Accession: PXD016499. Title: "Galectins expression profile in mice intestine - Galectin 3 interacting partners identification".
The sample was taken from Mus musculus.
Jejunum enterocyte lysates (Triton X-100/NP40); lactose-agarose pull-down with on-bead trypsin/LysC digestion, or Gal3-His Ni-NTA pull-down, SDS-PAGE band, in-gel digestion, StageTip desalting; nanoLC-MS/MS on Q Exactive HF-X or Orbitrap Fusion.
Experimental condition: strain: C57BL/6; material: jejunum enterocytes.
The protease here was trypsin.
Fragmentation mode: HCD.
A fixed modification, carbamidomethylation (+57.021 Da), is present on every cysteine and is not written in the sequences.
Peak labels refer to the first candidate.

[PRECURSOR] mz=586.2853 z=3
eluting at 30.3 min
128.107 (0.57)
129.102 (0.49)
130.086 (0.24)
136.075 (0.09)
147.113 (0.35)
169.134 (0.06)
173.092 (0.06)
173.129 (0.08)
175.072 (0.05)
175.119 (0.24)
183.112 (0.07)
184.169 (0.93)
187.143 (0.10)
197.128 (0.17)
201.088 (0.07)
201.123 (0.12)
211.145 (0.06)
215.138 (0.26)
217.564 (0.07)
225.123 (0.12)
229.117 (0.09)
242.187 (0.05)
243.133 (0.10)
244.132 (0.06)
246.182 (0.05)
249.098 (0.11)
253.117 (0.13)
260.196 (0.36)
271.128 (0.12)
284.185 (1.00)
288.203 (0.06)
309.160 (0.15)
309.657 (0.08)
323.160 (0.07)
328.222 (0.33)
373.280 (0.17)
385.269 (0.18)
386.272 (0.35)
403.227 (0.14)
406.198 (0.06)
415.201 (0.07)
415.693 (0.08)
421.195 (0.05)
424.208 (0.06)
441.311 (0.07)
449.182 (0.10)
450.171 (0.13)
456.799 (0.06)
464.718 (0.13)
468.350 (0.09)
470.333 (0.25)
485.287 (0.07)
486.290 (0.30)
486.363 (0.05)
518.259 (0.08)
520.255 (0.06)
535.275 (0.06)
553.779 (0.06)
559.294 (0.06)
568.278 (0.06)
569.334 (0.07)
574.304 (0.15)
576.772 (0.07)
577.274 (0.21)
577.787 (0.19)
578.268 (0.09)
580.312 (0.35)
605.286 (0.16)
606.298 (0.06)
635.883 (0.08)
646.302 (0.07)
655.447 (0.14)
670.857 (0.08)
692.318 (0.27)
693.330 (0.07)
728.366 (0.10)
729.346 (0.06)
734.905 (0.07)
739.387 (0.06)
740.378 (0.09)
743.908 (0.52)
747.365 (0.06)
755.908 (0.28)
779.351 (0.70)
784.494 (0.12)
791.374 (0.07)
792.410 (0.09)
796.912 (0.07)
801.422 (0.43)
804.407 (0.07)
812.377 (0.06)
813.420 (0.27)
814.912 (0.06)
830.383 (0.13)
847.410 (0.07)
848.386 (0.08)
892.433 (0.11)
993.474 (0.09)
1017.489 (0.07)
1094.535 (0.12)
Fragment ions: 175.119 is y1, 403.227 is y3, 518.259 is y4, 605.286 is y5, 692.318 is y6, 779.351 is y7, 892.433 is y8, 993.474 is y9, 1094.535 is y10, 449.182 is b5-H2O, 450.171 is b5-NH3, 646.302 is b7-NH3, 323.160 is b7-H2O++, 847.410 is b9-H2O, 848.386 is b9-NH3, 424.208 is b9-H2O++, 568.278 is b12-NH3++
Candidates, best first:
- QGSGHPVTTISSSDVER: 0.99
Modifications: none; Share of listed intensity explained: 16%; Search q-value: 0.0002; Precursor neutral mass: 1755.834 Da